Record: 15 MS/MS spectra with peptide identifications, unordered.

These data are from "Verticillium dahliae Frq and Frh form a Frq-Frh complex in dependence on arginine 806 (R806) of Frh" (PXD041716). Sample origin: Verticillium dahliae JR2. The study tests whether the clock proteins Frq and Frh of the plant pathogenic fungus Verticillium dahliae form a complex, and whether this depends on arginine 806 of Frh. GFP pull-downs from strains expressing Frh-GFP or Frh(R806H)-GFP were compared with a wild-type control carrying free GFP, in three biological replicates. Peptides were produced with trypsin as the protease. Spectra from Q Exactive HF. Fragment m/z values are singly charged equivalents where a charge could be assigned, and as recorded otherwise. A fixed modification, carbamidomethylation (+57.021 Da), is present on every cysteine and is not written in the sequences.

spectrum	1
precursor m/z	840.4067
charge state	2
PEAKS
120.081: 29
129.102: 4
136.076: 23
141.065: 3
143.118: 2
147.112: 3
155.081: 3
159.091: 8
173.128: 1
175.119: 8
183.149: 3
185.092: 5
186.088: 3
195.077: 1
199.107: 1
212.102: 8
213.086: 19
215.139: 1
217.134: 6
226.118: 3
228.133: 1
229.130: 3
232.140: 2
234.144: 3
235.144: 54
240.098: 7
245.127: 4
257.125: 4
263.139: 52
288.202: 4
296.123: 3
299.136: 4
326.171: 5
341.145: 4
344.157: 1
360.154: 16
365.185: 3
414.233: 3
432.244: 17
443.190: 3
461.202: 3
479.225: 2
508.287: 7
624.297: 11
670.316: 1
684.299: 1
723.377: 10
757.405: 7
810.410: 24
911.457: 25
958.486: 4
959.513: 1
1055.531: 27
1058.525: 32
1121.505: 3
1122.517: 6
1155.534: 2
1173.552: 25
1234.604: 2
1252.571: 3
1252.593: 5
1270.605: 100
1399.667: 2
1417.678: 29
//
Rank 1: YVFPDFTSSQGYLR
Confidence: 0.99
Assignments: 120.081 -> immonium F, 136.076 -> immonium Y, 175.119 -> y(1), 185.092 -> PD-CO internal, 186.088 -> QG internal, 213.086 -> PD internal, 235.144 -> a(2), 245.127 -> b(2)-H2O, 263.139 -> b(2), 288.202 -> y(2), 360.154 -> FPD internal, 461.202 -> PDFT internal, 508.287 -> y(4), 723.377 -> y(6), 810.410 -> y(7), 911.457 -> y(8), 1058.525 -> y(9), 1155.534 -> y(10)-H2O, 1173.552 -> y(10), 1252.593 -> y(11)-H2O, 1270.605 -> y(11), 1399.667 -> y(12)-H2O, 1417.678 -> y(12)

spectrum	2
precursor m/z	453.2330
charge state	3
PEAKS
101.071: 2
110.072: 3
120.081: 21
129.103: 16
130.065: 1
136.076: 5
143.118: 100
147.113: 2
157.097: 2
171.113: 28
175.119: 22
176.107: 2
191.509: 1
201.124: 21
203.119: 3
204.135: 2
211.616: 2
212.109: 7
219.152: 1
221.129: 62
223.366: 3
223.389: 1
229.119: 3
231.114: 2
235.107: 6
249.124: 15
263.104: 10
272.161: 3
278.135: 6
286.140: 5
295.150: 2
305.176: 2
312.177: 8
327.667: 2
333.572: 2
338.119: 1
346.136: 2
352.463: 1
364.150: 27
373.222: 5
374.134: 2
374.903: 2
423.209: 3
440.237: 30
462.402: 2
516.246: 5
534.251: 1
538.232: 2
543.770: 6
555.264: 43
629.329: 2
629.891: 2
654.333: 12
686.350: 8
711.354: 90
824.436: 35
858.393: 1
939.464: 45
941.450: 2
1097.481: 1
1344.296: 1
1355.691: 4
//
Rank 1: GLTFDLGVDQHR
Confidence: 0.99
Assignments: 101.071 -> immonium Q, 110.072 -> immonium H, 120.081 -> immonium F, 129.103 -> GV-CO internal, 143.118 -> a(2), 157.097 -> GV internal, 171.113 -> b(2), 175.119 -> y(1), 201.124 -> DL-CO internal, 212.109 -> y(3)-NH3++, 221.129 -> TF-CO internal, 229.119 -> DL internal, 231.114 -> TF-H2O internal, 235.107 -> FD-CO internal, 249.124 -> TF internal, 263.104 -> FD internal, 272.161 -> b(3), 278.135 -> y(4)++, 286.140 -> DLG internal, 295.150 -> y(2)-NH3, 312.177 -> y(2), 327.667 -> y(5)++, 364.150 -> TFD internal, 423.209 -> y(3)-NH3, 440.237 -> y(3), 516.246 -> b(5)-H2O, 534.251 -> b(5), 538.232 -> y(4)-NH3, 543.770 -> y(9)++, 555.264 -> y(4), 629.329 -> b(6)-H2O, 654.333 -> y(5), 686.350 -> b(7)-H2O, 711.354 -> y(6), 824.436 -> y(7), 939.464 -> y(8)

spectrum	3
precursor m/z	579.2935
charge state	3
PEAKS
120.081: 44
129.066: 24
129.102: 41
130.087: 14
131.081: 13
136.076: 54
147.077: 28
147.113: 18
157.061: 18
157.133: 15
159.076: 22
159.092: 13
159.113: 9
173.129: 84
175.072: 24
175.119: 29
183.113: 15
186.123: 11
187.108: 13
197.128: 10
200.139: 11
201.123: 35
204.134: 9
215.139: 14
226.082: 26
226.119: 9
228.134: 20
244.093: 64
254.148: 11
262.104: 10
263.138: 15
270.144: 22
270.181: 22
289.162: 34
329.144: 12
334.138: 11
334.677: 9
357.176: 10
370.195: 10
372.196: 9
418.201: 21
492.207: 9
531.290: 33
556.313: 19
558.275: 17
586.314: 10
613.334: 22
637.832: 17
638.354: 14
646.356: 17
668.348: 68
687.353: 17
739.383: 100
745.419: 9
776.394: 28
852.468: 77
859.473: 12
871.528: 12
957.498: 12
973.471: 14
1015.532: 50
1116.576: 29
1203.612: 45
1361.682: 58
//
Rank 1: SSSLSASTYLAHIENR
Confidence: 0.99
Assignments: 131.081 -> SA-CO internal, 136.076 -> immonium Y, 147.077 -> a(2), 157.061 -> b(2)-H2O, 159.076 -> SA internal, 173.129 -> SL-CO internal, 175.072 -> b(2), 175.119 -> y(1), 183.113 -> SL-H2O internal, 201.123 -> SL internal, 244.093 -> b(3)-H2O, 262.104 -> b(3), 289.162 -> y(2), 334.677 -> y(5)++, 357.176 -> b(4)-H2O, 370.195 -> y(6)++, 418.201 -> y(3), 531.290 -> y(4), 637.832 -> y(11)++, 668.348 -> y(5), 739.383 -> y(6), 852.468 -> y(7), 1015.532 -> y(8), 1116.576 -> y(9), 1203.612 -> y(10), 1361.682 -> y(12)

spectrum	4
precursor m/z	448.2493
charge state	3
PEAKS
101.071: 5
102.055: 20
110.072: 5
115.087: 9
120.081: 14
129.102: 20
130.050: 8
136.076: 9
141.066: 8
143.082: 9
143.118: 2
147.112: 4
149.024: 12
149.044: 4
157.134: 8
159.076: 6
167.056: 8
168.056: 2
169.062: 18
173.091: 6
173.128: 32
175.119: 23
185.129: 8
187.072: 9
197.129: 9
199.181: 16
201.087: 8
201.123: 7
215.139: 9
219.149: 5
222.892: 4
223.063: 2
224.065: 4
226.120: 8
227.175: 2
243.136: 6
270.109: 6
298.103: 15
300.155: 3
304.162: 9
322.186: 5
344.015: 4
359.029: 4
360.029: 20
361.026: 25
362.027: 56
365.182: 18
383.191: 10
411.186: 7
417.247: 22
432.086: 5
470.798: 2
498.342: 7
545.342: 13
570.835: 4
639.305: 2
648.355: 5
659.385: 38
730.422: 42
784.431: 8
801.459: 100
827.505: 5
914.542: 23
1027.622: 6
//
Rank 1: EGELIAANKLER
Confidence: 0.99
Assignments: 102.055 -> a(1), 115.087 -> AA-CO internal, 143.082 -> AA internal, 157.134 -> IA-CO internal, 159.076 -> a(2), 169.062 -> b(2)-H2O, 175.119 -> y(1), 185.129 -> IA internal, 187.072 -> b(2), 199.181 -> LI-CO internal, 215.139 -> EL-CO internal, 227.175 -> LI internal, 243.136 -> EL internal, 298.103 -> b(3)-H2O, 300.155 -> GEL internal, 304.162 -> y(2), 411.186 -> b(4)-H2O, 417.247 -> y(3), 545.342 -> y(4), 659.385 -> y(5), 730.422 -> y(6), 784.431 -> y(7)-NH3, 801.459 -> y(7), 914.542 -> y(8), 1027.622 -> y(9)

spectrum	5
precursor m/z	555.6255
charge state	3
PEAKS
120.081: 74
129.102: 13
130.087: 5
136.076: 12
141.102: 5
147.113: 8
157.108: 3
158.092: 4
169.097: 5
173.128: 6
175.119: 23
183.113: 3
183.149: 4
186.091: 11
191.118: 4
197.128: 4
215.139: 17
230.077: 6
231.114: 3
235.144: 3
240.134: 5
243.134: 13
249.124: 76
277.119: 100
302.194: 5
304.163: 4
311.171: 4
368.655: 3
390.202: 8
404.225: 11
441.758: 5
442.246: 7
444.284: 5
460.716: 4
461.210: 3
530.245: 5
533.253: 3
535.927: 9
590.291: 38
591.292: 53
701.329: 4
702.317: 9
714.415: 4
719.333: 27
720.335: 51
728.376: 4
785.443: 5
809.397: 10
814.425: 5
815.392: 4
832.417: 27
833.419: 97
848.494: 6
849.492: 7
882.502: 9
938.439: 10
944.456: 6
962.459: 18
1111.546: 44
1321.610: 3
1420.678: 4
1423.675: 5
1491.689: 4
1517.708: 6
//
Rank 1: DNAPAAATAPAAAQPTVK
Confidence: 0.90
Assignments: 129.102 -> y(1)-H2O, 130.087 -> y(1)-NH3, 147.113 -> y(1), 230.077 -> b(2), 441.758 -> y(9)++, 444.284 -> y(4), 714.415 -> y(7), 785.443 -> y(8), 882.502 -> y(9)

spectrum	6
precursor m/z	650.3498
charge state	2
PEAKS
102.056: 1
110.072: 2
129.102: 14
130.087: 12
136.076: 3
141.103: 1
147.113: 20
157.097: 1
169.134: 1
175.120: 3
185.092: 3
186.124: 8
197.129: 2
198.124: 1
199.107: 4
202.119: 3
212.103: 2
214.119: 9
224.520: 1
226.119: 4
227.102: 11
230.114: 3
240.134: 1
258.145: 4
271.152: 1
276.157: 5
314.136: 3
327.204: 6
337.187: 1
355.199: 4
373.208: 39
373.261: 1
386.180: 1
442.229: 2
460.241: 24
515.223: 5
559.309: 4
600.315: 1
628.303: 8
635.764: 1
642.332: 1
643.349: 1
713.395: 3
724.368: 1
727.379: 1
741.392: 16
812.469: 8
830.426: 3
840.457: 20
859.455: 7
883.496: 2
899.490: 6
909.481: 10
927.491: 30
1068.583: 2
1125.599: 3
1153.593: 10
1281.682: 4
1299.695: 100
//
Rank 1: NRDEIIVSPEK
Confidence: 0.99
Assignments: 102.056 -> immonium E, 129.102 -> y(1)-H2O, 130.087 -> y(1)-NH3, 147.113 -> y(1), 157.097 -> SP-CO internal, 185.092 -> SP internal, 199.107 -> PE-CO internal, 227.102 -> PE internal, 258.145 -> y(2)-H2O, 271.152 -> b(2), 276.157 -> y(2), 314.136 -> SPE internal, 355.199 -> y(3)-H2O, 373.208 -> y(3), 386.180 -> b(3), 442.229 -> y(4)-H2O, 460.241 -> y(4), 515.223 -> b(4), 559.309 -> y(5), 628.303 -> b(5), 713.395 -> a(6), 724.368 -> b(6)-NH3, 741.392 -> b(6), 812.469 -> a(7), 840.457 -> b(7), 899.490 -> a(8), 909.481 -> b(8)-H2O, 927.491 -> b(8), 1153.593 -> b(10), 1299.695 -> precursor

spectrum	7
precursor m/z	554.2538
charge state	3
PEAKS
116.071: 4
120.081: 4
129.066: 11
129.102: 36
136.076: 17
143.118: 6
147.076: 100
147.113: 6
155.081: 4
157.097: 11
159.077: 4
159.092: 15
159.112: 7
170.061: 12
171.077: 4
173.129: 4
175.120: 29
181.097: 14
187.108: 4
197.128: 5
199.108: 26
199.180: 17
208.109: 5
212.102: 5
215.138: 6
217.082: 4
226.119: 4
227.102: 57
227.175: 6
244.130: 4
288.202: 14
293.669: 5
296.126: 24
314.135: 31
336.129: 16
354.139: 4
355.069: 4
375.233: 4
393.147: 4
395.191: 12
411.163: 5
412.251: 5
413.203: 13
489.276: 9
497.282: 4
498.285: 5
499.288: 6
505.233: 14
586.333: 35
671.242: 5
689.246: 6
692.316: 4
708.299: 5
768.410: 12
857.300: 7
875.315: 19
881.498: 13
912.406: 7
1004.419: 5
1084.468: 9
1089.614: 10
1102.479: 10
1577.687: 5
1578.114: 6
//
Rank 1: ESHGYDADKVPESVGA
Confidence: 0.99
Assignments: 129.066 -> y(2)-H2O, 136.076 -> immonium Y, 147.076 -> y(2), 217.082 -> b(2), 226.119 -> SVG-H2O internal, 244.130 -> SVG internal, 296.126 -> PES-H2O internal, 314.135 -> PES internal, 336.129 -> b(3)-H2O, 354.139 -> b(3), 393.147 -> b(4)-H2O, 411.163 -> b(4), 413.203 -> VPES internal, 671.242 -> b(6)-H2O, 689.246 -> b(6), 708.299 -> b(13)++, 857.300 -> b(8)-H2O, 875.315 -> b(8), 1084.468 -> b(10)-H2O, 1102.479 -> b(10)

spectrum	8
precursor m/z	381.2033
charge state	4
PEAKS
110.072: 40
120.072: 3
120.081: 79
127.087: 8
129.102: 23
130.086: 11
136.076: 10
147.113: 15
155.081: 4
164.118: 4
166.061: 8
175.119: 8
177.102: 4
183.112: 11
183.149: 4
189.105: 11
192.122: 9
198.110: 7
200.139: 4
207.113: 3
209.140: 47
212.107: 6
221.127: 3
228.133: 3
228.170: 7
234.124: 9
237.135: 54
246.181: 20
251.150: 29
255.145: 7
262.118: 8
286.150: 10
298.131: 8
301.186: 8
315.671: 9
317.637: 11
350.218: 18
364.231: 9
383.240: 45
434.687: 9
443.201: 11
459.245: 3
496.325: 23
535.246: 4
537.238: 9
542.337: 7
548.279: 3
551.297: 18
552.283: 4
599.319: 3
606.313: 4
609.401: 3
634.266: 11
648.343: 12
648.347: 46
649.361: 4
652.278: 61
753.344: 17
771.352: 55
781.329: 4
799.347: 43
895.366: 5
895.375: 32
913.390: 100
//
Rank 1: ERHDGGFNIIHVK
Confidence: 0.99
Assignments: 110.072 -> immonium H, 120.081 -> immonium F, 129.102 -> y(1)-H2O, 130.086 -> y(1)-NH3, 147.113 -> y(1), 192.122 -> y(3)++, 200.139 -> NI-CO internal, 209.140 -> HV-CO internal, 212.107 -> b(3)++, 228.133 -> NI internal, 228.170 -> y(2)-H2O, 234.124 -> FN-CO internal, 237.135 -> HV internal, 246.181 -> y(2), 251.150 -> IH internal, 262.118 -> FN internal, 286.150 -> b(2), 298.131 -> b(5)++, 317.637 -> b(6)-H2O++, 350.218 -> IHV internal, 364.231 -> IIH internal, 383.240 -> y(3), 496.325 -> y(4), 609.401 -> y(5), 634.266 -> b(6)-H2O, 652.278 -> b(6), 771.352 -> a(7), 781.329 -> b(7)-H2O, 799.347 -> b(7), 895.375 -> b(8)-H2O, 913.390 -> b(8)

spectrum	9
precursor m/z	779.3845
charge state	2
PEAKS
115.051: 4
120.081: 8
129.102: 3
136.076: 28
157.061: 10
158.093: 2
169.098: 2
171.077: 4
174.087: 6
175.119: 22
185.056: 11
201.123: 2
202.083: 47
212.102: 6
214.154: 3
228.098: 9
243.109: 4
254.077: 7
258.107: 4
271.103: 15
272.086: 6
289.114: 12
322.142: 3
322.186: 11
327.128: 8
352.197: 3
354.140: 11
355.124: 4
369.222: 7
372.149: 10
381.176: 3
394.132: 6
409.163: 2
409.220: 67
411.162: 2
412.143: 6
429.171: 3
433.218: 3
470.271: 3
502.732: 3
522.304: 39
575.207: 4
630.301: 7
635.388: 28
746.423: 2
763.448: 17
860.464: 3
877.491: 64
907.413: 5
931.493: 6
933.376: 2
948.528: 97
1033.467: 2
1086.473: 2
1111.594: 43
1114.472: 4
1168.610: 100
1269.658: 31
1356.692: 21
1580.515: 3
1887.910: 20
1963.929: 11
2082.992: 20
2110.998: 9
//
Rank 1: SNSTGYANQLLSFR
Confidence: 0.99
Assignments: 120.081 -> immonium F, 136.076 -> immonium Y, 158.093 -> y(1)-NH3, 174.087 -> a(2), 175.119 -> y(1), 185.056 -> b(2)-NH3, 201.123 -> LS internal, 202.083 -> b(2), 243.109 -> NQ internal, 271.103 -> b(3)-H2O, 272.086 -> b(3)-NH3, 289.114 -> b(3), 322.142 -> TGY internal, 322.186 -> y(2), 372.149 -> b(4)-H2O, 409.220 -> y(3), 429.171 -> b(5)-H2O, 522.304 -> y(4), 635.388 -> y(5), 746.423 -> y(6)-NH3, 763.448 -> y(6), 860.464 -> y(7)-NH3, 877.491 -> y(7), 931.493 -> y(8)-NH3, 948.528 -> y(8), 1111.594 -> y(9), 1168.610 -> y(10), 1269.658 -> y(11), 1356.692 -> y(12)

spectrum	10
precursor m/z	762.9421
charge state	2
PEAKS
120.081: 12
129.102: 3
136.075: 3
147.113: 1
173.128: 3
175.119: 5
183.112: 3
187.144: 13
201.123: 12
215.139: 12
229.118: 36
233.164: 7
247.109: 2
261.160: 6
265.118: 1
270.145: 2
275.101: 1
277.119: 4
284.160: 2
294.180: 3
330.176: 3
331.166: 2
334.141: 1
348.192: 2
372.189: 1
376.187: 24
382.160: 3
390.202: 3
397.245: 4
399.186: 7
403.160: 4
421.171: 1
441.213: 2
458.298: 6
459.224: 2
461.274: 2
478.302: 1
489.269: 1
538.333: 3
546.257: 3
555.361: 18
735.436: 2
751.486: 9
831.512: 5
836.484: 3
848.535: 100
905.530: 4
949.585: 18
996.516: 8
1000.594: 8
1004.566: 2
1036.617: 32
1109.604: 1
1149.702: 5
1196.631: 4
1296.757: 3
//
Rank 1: VEFLSTPPVPGLLR
Confidence: 0.99
Assignments: 120.081 -> immonium F, 175.119 -> y(1), 201.123 -> a(2), 229.118 -> b(2), 233.164 -> FL-CO internal, 261.160 -> FL internal, 277.119 -> EF internal, 294.180 -> PPV internal, 348.192 -> a(3), 372.189 -> EFL-H2O internal, 376.187 -> b(3), 390.202 -> EFL internal, 461.274 -> a(4), 489.269 -> b(4), 538.333 -> y(5)-NH3, 555.361 -> y(5), 751.486 -> y(7), 831.512 -> y(8)-NH3, 848.535 -> y(8), 949.585 -> y(9), 1036.617 -> y(10), 1149.702 -> y(11), 1296.757 -> y(12)

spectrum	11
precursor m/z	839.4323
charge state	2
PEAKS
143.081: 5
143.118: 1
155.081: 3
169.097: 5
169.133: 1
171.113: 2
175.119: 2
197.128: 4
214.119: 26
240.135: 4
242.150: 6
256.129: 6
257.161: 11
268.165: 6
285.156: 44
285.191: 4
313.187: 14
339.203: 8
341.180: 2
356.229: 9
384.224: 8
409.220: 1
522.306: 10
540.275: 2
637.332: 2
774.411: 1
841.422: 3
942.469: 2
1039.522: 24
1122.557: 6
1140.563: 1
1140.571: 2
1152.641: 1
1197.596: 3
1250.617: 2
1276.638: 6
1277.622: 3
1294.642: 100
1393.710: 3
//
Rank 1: AAAAVPGTPTGFDLYAR
Confidence: 0.99
Assignments: 143.081 -> b(2), 143.118 -> AV-CO internal, 155.081 -> PG internal, 169.133 -> VP-CO internal, 171.113 -> AV internal, 175.119 -> y(1), 197.128 -> VP internal, 214.119 -> b(3), 242.150 -> AAV internal, 256.129 -> PGT internal, 257.161 -> a(4), 268.165 -> AVP internal, 285.156 -> b(4), 313.187 -> AAAV internal, 339.203 -> AAVP internal, 356.229 -> a(5), 384.224 -> b(5), 409.220 -> y(3), 522.306 -> y(4), 637.332 -> y(5), 841.422 -> y(7), 942.469 -> y(8), 1039.522 -> y(9), 1122.557 -> y(10)-H2O, 1140.571 -> y(10), 1197.596 -> y(11), 1276.638 -> y(12)-H2O, 1277.622 -> y(12)-NH3, 1294.642 -> y(12), 1393.710 -> y(13)

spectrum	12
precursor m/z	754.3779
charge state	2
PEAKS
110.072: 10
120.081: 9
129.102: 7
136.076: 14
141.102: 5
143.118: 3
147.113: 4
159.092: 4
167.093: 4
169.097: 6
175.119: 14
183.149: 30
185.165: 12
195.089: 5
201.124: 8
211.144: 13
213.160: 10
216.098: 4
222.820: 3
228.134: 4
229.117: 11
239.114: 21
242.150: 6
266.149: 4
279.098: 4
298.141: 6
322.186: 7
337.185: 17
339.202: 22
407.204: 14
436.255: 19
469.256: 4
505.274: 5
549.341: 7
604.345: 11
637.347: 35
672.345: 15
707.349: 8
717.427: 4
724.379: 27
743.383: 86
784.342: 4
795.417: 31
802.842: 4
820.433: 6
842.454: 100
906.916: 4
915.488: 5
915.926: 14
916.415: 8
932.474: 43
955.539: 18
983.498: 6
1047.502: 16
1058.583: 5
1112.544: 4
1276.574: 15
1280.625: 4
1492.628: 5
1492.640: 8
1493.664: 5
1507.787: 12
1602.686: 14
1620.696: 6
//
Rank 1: LNPAEYLTVTACR
Confidence: 0.90
Assignments: 136.076 -> immonium Y, 175.119 -> y(1), 228.134 -> b(2), 707.349 -> y(6), 820.433 -> y(7), 983.498 -> y(8), 1112.544 -> y(9), 1280.625 -> y(11)

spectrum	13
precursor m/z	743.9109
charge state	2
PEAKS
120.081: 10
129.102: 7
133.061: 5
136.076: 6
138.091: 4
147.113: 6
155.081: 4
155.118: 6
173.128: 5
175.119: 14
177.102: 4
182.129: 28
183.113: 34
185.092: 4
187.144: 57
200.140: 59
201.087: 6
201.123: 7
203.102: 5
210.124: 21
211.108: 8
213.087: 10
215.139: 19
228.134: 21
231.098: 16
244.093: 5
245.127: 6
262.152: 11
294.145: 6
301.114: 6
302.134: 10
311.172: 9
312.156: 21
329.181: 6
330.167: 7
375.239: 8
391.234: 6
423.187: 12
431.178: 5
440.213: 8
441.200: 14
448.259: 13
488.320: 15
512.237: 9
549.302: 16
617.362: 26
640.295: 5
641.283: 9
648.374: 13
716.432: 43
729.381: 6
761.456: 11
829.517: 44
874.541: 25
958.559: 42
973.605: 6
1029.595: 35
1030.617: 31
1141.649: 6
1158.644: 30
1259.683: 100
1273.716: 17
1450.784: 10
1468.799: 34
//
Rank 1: QVTEAEIVELISR
Confidence: 0.99
Assignments: 173.128 -> VT-CO internal, 175.119 -> y(1), 183.113 -> VT-H2O internal, 200.140 -> a(2), 201.087 -> EA internal, 201.123 -> VT internal, 203.102 -> TE-CO internal, 210.124 -> b(2)-H2O, 211.108 -> b(2)-NH3, 213.087 -> TE-H2O internal, 228.134 -> b(2), 231.098 -> TE internal, 245.127 -> y(2)-NH3, 262.152 -> y(2), 302.134 -> TEA internal, 311.172 -> b(3)-H2O, 312.156 -> b(3)-NH3, 329.181 -> b(3), 330.167 -> VTE internal, 375.239 -> y(3), 431.178 -> TEAE internal, 440.213 -> b(4)-H2O, 441.200 -> b(4)-NH3, 488.320 -> y(4), 512.237 -> b(5)-NH3, 617.362 -> y(5), 640.295 -> b(6)-H2O, 641.283 -> b(6)-NH3, 716.432 -> y(6), 829.517 -> y(7), 958.559 -> y(8), 1029.595 -> y(9), 1158.644 -> y(10), 1259.683 -> y(11)

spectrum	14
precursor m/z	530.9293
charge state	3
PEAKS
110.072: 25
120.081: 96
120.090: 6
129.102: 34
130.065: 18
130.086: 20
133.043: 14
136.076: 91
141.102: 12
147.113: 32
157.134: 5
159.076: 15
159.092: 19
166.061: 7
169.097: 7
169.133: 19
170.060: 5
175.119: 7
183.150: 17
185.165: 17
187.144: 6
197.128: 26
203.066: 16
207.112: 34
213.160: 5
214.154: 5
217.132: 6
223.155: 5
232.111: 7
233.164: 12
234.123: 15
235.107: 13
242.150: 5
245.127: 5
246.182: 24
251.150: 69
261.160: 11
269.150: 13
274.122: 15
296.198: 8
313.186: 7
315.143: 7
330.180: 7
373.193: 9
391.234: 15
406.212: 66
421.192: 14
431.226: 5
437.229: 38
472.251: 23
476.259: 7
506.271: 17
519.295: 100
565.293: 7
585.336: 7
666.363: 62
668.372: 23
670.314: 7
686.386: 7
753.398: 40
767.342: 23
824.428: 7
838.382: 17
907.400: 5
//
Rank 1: LHWQSDASFLCVK
Confidence: 0.99
Assignments: 110.072 -> immonium H, 120.081 -> immonium F, 129.102 -> y(1)-H2O, 130.086 -> y(1)-NH3, 133.043 -> immonium C(cam), 147.113 -> y(1), 159.076 -> AS internal, 159.092 -> immonium W, 203.066 -> SD internal, 207.112 -> SF-CO internal, 223.155 -> a(2), 233.164 -> FL-CO internal, 235.107 -> SF internal, 246.182 -> y(2), 251.150 -> b(2), 261.160 -> FL internal, 274.122 -> LC internal, 315.143 -> WQ internal, 373.193 -> LCV internal, 406.212 -> y(3), 421.192 -> FLC internal, 437.229 -> b(3), 519.295 -> y(4), 565.293 -> b(4), 666.363 -> y(5), 753.398 -> y(6), 767.342 -> b(6), 824.428 -> y(7), 838.382 -> b(7), 907.400 -> b(8)-H2O

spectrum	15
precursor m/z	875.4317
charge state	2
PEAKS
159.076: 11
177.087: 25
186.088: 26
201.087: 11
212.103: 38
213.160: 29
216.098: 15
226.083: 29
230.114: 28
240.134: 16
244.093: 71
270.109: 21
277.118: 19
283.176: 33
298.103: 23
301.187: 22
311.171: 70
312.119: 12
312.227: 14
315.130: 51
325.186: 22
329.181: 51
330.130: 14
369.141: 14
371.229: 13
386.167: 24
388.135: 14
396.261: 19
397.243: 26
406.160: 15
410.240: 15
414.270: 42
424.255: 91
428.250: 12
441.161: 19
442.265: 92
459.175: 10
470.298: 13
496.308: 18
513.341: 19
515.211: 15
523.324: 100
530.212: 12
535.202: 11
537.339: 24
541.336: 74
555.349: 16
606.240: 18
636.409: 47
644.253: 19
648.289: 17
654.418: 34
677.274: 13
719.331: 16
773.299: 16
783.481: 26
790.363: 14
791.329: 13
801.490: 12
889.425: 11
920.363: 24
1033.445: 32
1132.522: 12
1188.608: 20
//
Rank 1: AGTVLVLFEEEAANEAS
Confidence: 0.99
Assignments: 159.076 -> y(2)-H2O, 177.087 -> y(2), 186.088 -> AN internal, 201.087 -> EA internal, 212.103 -> b(3)-H2O, 213.160 -> VL internal, 216.098 -> NE-CO internal, 226.083 -> NE-H2O internal, 230.114 -> b(3), 244.093 -> NE internal, 277.118 -> FE internal, 301.187 -> a(4), 311.171 -> b(4)-H2O, 312.119 -> EEA-H2O internal, 312.227 -> VLV internal, 315.130 -> ANE internal, 329.181 -> b(4), 330.130 -> EEA internal, 371.229 -> GTVL internal, 386.167 -> EAAN internal, 388.135 -> EEE internal, 406.160 -> FEE internal, 414.270 -> a(5), 424.255 -> b(5)-H2O, 442.265 -> b(5), 459.175 -> EEEA internal, 513.341 -> a(6), 523.324 -> b(6)-H2O, 535.202 -> FEEE internal, 541.336 -> b(6), 636.409 -> b(7)-H2O, 654.418 -> b(7), 783.481 -> b(8)-H2O, 801.490 -> b(8), 1188.608 -> b(11)